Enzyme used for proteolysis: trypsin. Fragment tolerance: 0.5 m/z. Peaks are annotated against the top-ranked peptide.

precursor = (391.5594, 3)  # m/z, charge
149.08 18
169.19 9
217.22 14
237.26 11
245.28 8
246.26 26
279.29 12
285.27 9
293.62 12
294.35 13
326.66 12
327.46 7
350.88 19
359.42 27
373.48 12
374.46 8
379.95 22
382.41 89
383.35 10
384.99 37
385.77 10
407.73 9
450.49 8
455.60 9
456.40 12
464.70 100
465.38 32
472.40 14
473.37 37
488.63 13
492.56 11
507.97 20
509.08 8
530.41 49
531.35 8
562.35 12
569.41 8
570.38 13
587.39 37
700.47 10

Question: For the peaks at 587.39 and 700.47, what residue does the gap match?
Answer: For a gap of 113.08, the match is leucine or isoleucine (L/I), with residue mass 113.08.

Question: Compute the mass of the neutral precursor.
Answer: A neutral mass of 1171.656 Da follows from (m/z − 1.00728) × 3.

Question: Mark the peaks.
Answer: 246.26 = y2 +AR | 359.42 = y3 +L | 473.37 = y4 +N | 587.39 = b5 | 700.47 = b6 +I | 350.88 = b6 2+ | 464.70 = b8 2+ +NL | 456.40 = y4-NH3 | 407.73 = b7 2+ or y7 2+ | 472.40 = b4 or y8 2+

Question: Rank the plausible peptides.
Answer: KTEIDINLAR
Match confidence: 99%